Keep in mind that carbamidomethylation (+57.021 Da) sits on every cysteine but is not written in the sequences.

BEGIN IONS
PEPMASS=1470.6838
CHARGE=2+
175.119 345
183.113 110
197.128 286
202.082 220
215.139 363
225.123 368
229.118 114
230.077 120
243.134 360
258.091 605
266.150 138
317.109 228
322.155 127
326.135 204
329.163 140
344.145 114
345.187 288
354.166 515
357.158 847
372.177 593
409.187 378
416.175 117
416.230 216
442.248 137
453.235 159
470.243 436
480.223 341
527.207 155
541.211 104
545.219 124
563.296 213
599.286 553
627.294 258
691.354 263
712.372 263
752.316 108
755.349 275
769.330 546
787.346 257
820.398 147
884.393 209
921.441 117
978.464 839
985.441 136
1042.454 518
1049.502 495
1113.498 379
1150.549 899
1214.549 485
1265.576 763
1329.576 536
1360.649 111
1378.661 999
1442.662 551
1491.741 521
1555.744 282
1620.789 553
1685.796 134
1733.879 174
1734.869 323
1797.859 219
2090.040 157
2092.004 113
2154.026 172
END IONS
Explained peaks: y(1)+ +R at 175.12, y(2)+ +M(ox) at 322.16, y(3)+ +S at 409.19, y(4)+ +A at 480.22, y(5)+ +F at 627.29, y(6)+ +Q at 755.35, y(8)+ +TE at 985.44, y(9)+ +G at 1042.45, y(10)+ +A at 1113.50, y(11)+ +T at 1214.55, y(12)+ +D at 1329.58, y(13)+ +L at 1442.66, y(14)+ +I at 1555.74, y(16)+ +LE at 1797.86, y(19)+ +PCV at 2154.03, b(2)+ +EI at 243.13, b(3)+ +E at 372.18, b(7)+ at 787.35, b(8)+ +P at 884.39, y(3)-CH4SO+ at 345.19, y(5)-CH4SO+ at 563.30, y(6)-CH4SO+ at 691.35, y(7)-CH4SO+ at 820.40, y(8)-CH4SO+ at 921.44, y(9)-CH4SO+ at 978.46, y(10)-CH4SO+ at 1049.50, y(11)-CH4SO+ at 1150.55, y(12)-CH4SO+ at 1265.58, y(13)-CH4SO+ at 1378.66, y(14)-CH4SO+ at 1491.74, y(15)-CH4SO+ at 1620.79, y(16)-CH4SO+ at 1733.88, b(2)-H2O+ at 225.12, b(3)-H2O+ at 354.17, b(4)-H2O+ at 453.24, b(7)-H2O+ at 769.33, a(2)+ at 215.14, NS internal at 202.08, EV internal at 229.12, DN internal at 230.08, PC internal at 258.09, DNS internal at 317.11, EVD-H2O internal at 326.14, EVD internal at 344.15, PCV internal at 357.16, VDNS internal at 416.18, PCVL internal at 470.24, PCVLE internal at 599.29, PCVLEI internal at 712.37, y(16)-CH4SO+ M+1 at 1734.87
Possible identities:
1. EIEVDNSPCVLEILDTAGTEQFASM(ox)R, 0.99
Formula: C123H198N32O47S2
Error: +0.1 ppm
Observed mass: 2939.353 Da

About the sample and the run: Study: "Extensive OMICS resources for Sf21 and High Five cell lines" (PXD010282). Species in the dataset: Spodoptera frugiperda and Trichoplusia ni. Experimental condition: strain: Sf21; material: cells; extract: tryptic peptides, high pH reversed-phase prefractionated; method: MaxQuant Andromeda peak list, HCD FTMS. The proteins were cleaved with trypsin. Fragments with a clear isotope pattern were recalculated as singly charged ions.